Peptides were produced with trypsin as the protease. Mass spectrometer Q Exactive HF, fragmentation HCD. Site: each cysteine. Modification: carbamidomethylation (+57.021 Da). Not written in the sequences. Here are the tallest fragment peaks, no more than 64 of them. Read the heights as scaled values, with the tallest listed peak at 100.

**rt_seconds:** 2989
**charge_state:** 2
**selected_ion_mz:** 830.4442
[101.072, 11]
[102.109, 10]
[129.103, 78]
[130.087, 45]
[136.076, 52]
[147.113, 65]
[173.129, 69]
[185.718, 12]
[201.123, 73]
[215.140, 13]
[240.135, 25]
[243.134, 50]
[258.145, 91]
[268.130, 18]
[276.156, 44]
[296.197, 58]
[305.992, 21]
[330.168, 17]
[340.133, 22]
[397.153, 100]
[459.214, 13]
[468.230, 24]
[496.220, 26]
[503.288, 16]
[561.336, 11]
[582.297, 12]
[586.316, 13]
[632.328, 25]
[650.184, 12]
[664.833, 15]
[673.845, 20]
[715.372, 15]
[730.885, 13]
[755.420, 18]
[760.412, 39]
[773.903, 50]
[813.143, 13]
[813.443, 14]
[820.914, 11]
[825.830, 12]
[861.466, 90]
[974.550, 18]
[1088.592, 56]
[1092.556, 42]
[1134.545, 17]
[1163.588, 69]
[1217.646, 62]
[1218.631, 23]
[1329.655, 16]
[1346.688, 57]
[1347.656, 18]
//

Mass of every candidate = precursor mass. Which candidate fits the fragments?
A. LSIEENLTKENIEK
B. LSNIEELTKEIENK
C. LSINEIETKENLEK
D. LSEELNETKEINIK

Option A.

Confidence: near certain, 99%
Explained peaks:
ion	m/z
y1-H2O	129.103
y1-NH3	130.087
y1	147.113
a2	173.129
b2	201.123
internal LT	215.140
internal IE	243.134
y2-H2O	258.145
y2	276.156
b3-H2O	296.197
internal SIE	330.168
y4	503.288
y5	632.328
y11-H2O++	664.833
y11++	673.845
y6	760.412
y13++	773.903
y7	861.466
y8	974.550
y9	1088.592
y10	1217.646
y11-NH3	1329.655
y11	1346.688